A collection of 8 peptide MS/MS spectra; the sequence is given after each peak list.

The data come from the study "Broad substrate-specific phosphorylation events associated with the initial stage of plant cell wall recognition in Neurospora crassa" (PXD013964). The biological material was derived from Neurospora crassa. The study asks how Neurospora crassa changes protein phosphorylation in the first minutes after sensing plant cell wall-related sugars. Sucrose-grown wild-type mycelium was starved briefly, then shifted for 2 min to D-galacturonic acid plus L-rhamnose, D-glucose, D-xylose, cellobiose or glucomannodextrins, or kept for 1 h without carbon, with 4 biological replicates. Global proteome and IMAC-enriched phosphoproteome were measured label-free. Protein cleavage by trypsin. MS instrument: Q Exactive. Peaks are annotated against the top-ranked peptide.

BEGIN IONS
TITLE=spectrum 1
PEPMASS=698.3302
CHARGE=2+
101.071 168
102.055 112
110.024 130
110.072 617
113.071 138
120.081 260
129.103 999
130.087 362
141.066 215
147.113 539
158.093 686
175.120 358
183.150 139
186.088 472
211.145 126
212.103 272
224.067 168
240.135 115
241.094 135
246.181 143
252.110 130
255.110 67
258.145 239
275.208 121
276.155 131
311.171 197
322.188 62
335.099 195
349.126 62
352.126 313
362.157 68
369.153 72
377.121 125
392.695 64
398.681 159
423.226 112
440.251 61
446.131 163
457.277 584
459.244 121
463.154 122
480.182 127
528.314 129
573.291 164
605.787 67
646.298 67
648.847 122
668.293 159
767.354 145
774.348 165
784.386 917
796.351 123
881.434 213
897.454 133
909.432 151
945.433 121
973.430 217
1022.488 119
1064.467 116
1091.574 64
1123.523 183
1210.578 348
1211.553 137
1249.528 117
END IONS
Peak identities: 147.113 y1, 276.155 y2, 423.226 y3, 1022.488 y8, 1123.523 y9, 1210.578 y10, 605.787 y10++, 186.088 b2, 973.430 b9, 1249.528 b11, 129.103 y1-H2O, 130.087 y1-NH3, 258.145 y2-H2O, 255.110 b3-H2O, 158.093 a2, 945.433 a9, 102.055 immonium E, 120.081 immonium F
Call: NASTAERNEFEK 0.99
PTMs: none; Calculated mass: 1394.6426 Da; Protein: Phosphomannomutase (sec53, Q7SCR9); Residues: 154-165

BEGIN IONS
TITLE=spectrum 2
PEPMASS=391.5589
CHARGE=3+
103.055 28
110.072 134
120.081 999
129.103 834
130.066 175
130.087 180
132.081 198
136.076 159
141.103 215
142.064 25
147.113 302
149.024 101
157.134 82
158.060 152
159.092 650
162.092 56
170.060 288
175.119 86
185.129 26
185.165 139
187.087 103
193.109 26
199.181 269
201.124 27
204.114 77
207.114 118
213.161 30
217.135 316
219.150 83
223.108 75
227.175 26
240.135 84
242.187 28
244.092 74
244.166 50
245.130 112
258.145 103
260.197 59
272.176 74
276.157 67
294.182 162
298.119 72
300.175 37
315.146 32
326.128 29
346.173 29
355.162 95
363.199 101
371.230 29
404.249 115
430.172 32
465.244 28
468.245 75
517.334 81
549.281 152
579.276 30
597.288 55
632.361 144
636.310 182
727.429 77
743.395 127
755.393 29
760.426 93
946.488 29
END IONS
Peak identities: 147.113 y1, 276.157 y2, 404.249 y3, 517.334 y4, 632.361 y5, 760.426 y6, 946.488 y7, 227.175 b2, 129.103 y1-H2O, 130.087 y1-NH3, 258.145 y2-H2O, 130.066 y2-NH3++, 743.395 y6-NH3, 465.244 y7-NH3++, 199.181 a2, 371.230 internal IKE, 430.172 internal WQD, 159.092 immonium W
Call: IIWQDIKEK 0.99
PTMs: none; Calculated mass: 1171.6601 Da; Protein: Isocitrate dehydrogenase [NADP] (tca-5, V5ILI1); Residues: 73-81

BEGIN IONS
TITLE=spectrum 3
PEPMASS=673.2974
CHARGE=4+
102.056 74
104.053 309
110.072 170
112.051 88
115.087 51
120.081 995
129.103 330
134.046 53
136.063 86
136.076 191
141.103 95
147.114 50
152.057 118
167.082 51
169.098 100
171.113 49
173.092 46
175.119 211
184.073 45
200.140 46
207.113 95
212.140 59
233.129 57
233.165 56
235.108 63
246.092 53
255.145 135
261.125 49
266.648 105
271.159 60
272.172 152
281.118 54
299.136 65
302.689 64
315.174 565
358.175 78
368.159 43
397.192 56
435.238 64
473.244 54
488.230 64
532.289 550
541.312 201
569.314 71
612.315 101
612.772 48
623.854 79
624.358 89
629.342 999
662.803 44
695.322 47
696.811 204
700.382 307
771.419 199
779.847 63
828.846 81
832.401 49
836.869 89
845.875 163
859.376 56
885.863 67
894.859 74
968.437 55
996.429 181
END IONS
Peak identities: 175.119 y1, 272.172 y2, 435.238 y3, 532.289 y4, 266.648 y4++, 629.342 y5, 315.174 y5++, 700.382 y6, 771.419 y7, 235.108 b2, 859.376 b8, 996.429 b9, 612.772 b11++, 894.859 b16++, 255.145 y2-NH3, 612.315 y5-NH3, 696.811 b13-H3PO4++, 828.846 b15-H2O++, 845.875 b16-H3PO4++, 885.863 b16-H2O++, 207.113 a2, 968.437 a9, 141.103 internal AP-CO, 169.098 internal AP, 233.129 internal PY-CO, 246.092 internal NM, 261.125 internal PY, 299.136 internal PSN, 358.175 internal PPY, 104.053 immonium M, 110.072 immonium H, 120.081 immonium F, 136.076 immonium Y
Call: FSSASHNQHPMVS[Phospho]PSNMAAPPYPR 0.98
PTMs: phosphorylation on S13; Calculated mass: 2689.1567 Da; Protein: Developmental and secondary metabolism regulator ve-1 (ve-1, Q1K5S5); Residues: 443-466

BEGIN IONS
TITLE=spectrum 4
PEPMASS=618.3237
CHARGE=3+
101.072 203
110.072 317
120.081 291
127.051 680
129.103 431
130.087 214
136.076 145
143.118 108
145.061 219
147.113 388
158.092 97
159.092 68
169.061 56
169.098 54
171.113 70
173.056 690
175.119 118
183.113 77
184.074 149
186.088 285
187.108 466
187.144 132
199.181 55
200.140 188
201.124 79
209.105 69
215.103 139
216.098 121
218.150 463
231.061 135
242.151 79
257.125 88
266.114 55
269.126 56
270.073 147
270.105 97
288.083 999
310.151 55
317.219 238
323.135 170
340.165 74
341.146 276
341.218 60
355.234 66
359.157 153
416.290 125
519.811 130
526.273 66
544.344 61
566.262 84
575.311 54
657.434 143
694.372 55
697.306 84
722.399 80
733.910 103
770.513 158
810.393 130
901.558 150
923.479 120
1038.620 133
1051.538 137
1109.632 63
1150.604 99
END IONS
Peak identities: 147.113 y1, 218.150 y2, 317.219 y3, 416.290 y4, 544.344 y5, 657.434 y6, 770.513 y7, 901.558 y8, 1038.620 y9, 519.811 y9++, 733.910 y14++, 173.056 b2, 288.083 b3, 129.103 y1-H2O, 130.087 y1-NH3, 200.140 y2-H2O, 201.124 y2-NH3, 270.073 b3-H2O, 145.061 a2, 143.118 internal VA-CO, 158.092 internal AN-CO, 171.113 internal VA, 186.088 internal AN, 187.108 internal DV-CO, 209.105 internal AH, 215.103 internal DV, 231.061 internal DD, 242.151 internal LQ, 257.125 internal ANA, 310.151 internal TAH, 341.218 internal LQV, 355.234 internal LLQ, 101.072 immonium Q, 110.072 immonium H
Call: GDDVANATAHMLLQVVAK 0.99
PTMs: none; Calculated mass: 1851.9513 Da; Protein: Translation initiation factor eIF2B subunit beta (NCU08952, Q1K6L3); Residues: 42-59

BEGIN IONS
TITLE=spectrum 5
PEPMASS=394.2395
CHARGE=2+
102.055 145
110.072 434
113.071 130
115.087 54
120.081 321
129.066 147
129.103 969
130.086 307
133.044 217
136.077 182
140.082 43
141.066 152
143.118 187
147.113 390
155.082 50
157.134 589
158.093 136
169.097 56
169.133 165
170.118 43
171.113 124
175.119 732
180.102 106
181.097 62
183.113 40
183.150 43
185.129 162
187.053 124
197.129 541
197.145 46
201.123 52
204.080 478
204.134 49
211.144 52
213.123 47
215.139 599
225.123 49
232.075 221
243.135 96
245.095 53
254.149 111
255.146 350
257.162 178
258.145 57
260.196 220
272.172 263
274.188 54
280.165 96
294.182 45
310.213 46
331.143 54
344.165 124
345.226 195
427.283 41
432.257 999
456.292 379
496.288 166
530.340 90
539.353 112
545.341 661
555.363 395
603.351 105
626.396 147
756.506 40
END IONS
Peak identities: 175.119 y1, 274.188 y2, 345.226 y3, 432.257 y4, 545.341 y5, 243.135 b2, 158.093 y1-NH3, 257.162 y2-NH3, 225.123 b2-H2O, 102.055 a1, 215.139 a2, 258.145 internal SAV
Call: EIISAVR 0.98
PTMs: none; Calculated mass: 786.4600 Da; Protein: NADPH dehydrogenase (mig-2, Q7SF03); Residues: 256-262

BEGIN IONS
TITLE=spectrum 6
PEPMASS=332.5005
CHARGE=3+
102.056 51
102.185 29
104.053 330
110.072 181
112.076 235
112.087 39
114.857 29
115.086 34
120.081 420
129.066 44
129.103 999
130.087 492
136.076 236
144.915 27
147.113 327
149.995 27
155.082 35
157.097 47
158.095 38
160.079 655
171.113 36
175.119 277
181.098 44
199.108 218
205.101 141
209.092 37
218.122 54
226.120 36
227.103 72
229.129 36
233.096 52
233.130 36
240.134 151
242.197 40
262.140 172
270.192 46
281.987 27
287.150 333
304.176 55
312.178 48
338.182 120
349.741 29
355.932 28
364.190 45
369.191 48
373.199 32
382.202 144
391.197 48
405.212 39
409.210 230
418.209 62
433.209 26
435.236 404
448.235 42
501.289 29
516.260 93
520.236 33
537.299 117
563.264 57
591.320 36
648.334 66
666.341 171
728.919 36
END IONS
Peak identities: 147.113 y1, 262.140 y2, 409.210 y3, 537.299 y4, 666.341 y5, 382.202 y6++, 233.096 b2, 129.103 y1-H2O, 130.087 y1-NH3, 391.197 y3-H2O, 648.334 y5-H2O, 373.199 y6-H2O++, 205.101 a2, 405.212 internal EKF, 102.056 immonium E, 104.053 immonium M, 120.081 immonium F
Call: MTPEKFDK 0.99
PTMs: none; Calculated mass: 994.4794 Da; Protein: MIF4G domain-containing protein (NCU07868, U9WGE0); Residues: 1140-1147

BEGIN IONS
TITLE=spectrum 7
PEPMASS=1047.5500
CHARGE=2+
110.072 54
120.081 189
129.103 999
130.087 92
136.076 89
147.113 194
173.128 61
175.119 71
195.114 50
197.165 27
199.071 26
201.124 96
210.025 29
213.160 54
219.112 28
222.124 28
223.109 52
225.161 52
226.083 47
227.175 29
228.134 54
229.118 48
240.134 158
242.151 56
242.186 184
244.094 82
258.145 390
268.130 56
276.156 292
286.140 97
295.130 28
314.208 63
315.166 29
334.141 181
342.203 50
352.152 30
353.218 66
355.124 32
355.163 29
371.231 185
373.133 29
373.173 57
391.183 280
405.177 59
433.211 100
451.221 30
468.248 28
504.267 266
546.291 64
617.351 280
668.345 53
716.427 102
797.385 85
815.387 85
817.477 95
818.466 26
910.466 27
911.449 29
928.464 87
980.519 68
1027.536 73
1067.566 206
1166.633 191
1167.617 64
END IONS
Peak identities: 147.113 y1, 276.156 y2, 391.183 y3, 504.267 y4, 617.351 y5, 716.427 y6, 817.477 y7, 980.519 y8, 1067.566 y9, 1166.633 y10, 242.186 b2, 371.231 b3, 815.387 b7, 928.464 b8, 1027.536 b9, 129.103 y1-H2O, 130.087 y1-NH3, 258.145 y2-H2O, 373.173 y3-H2O, 225.161 b2-NH3, 353.218 b3-H2O, 468.248 b4-NH3, 797.385 b7-H2O, 910.466 b8-H2O, 911.449 b8-NH3, 173.128 internal TV-CO, 201.124 internal TV, 213.160 internal IV, 226.083 internal EN-H2O, 227.175 internal LL, 228.134 internal NI, 229.118 internal LD, 244.094 internal EN, 314.208 internal TVL, 315.166 internal SNI, 334.141 internal SYT-H2O, 342.203 internal LLD, 352.152 internal SYT, 355.124 internal ENE-H2O, 373.133 internal ENE, 451.221 internal VSYT, 136.076 immonium Y
Call: LKENESNIVSYTVLLDEK 0.99
PTMs: none; Calculated mass: 2093.0892 Da; Protein: HMA domain-containing protein (NCU03368, Q1K4Z9); Residues: 29-46

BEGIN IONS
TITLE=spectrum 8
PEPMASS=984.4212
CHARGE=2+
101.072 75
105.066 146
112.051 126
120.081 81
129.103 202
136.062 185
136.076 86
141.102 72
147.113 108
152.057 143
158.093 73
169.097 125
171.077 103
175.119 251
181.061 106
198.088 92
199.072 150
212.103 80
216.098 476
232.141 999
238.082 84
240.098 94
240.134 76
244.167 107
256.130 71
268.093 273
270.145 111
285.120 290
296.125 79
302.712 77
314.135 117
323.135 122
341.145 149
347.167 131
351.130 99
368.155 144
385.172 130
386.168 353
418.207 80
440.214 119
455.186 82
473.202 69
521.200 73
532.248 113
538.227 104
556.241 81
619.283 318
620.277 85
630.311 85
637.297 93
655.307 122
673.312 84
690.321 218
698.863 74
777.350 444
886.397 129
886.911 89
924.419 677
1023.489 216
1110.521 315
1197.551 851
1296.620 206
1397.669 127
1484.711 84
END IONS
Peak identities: 175.119 y1, 232.141 y2, 347.167 y3, 418.207 y4, 532.248 y5, 619.283 y6, 690.321 y7, 777.350 y8, 924.419 y9, 1023.489 y10, 1110.521 y11, 1197.551 y12, 1296.620 y13, 1397.669 y14, 1484.711 y15, 216.098 b2, 158.093 y1-NH3, 198.088 b2-H2O, 199.072 b2-NH3, 285.120 b3-H3PO4, 386.168 b4-H3PO4, 473.202 b5-H3PO4, 673.312 b7-H3PO4, 101.072 immonium Q, 120.081 immonium F
Call: SQS[Phospho]TSTVSSVFSASNADGR 0.90 or SQST[Phospho]STVSSVFSASNADGR 0.05
PTMs: phosphorylation on S3; Calculated mass: 1966.8269 Da; Protein: DUF718 domain-containing protein (NCU01970, Q7SE90); Residues: 32-50